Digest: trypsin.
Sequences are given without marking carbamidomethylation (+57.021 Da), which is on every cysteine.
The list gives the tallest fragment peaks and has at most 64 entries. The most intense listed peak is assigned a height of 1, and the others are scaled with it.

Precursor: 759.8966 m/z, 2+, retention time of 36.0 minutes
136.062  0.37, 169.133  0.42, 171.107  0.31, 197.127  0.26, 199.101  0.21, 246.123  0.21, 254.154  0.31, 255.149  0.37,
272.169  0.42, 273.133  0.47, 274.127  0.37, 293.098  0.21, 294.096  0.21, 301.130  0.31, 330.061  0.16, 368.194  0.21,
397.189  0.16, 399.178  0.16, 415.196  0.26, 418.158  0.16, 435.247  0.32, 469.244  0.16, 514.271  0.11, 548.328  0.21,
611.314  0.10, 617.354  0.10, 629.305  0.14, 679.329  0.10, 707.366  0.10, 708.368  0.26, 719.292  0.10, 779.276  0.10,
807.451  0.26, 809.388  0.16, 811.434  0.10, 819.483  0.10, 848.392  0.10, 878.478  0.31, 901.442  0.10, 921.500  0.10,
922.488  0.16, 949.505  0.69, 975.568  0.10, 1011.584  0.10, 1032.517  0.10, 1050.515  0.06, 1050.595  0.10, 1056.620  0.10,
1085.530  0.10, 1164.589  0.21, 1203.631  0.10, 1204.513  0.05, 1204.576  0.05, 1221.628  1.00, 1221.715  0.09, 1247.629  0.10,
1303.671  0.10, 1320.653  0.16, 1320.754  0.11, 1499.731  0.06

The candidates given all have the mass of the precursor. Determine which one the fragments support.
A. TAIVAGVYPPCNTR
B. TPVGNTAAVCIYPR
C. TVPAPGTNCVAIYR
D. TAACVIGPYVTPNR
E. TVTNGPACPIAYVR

B: TPVGNTAAVCIYPR.

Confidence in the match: 99%
Identified fragments: 171.107: a2+; 199.101: b2+; 254.154: internal PVG; 255.149: y2-NH3+; 272.169: y2+; 274.127: internal CI; 368.194: internal PVGN; 435.247: y3+; 469.244: b5+; 548.328: y4+; 611.314: y11++; 708.368: y5+; 807.451: y6+; 811.434: b9+; 878.478: y7+; 949.505: y8+; 1032.517: y9-H2O+; 1050.515: y9+; 1164.589: y10+; 1203.631: y11-H2O+; 1204.576: y11-NH3+; 1221.628: y11+; 1247.629: b12+; 1303.671: y12-NH3+; 1320.653: y12+